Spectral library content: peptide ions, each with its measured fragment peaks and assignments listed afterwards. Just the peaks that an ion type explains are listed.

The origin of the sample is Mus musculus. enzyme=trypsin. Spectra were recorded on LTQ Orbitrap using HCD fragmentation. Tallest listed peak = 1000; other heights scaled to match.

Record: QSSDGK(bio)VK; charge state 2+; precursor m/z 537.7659
1. 528.760 [1000] precursor-H2O++
2. 859.439 [871] y6+
3. 657.375 [817] y4+
4. 129.102 [656] y1-H2O+
5. 216.098 [570] b2+
6. 147.113 [524] y1+
7. 246.181 [409] y2+
8. 772.401 [397] y5+
9. 946.461 [255] y7+
10. 130.086 [242] y1-NH3+
11. 811.335 [236] b6-H2O+
12. 199.071 [232] b2-NH3+
13. 188.103 [180] a2+
14. 198.087 [173] b2-H2O+
15. 527.229 [158] internal DGK(bio)
16. 600.354 [157] y3+
17. 400.146 [147] b4-H2O+
18. 614.260 [134] internal SDGK(bio)
Match probability: 0.90

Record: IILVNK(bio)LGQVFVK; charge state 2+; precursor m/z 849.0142
1. 227.175 [1000] b2+
2. 199.180 [777] a2+
3. 677.398 [353] y6+
4. 340.259 [243] b3+
5. 791.483 [223] y7+ isotope
6. 790.484 [218] y7+
7. 469.220 [210] internal NK(bio)
8. 393.249 [205] y3+
9. 147.112 [191] y1+
10. 120.081 [175] F immonium
11. 582.306 [172] internal NK(bio)L
12. 285.155 [144] internal GQV
13. 246.181 [136] y2+
14. 568.290 [130] internal VNK(bio)
15. 1258.691 [130] y9+
16. 130.086 [123] y1-NH3+
17. 247.144 [120] internal VF
18. 129.102 [112] y1-H2O+
19. 681.374 [73] internal LVNK(bio)
20. 492.318 [72] y4+
21. 1144.653 [65] y8+
22. 186.087 [60] internal GQ
23. 432.225 [54] internal GQVF
Match probability: 0.90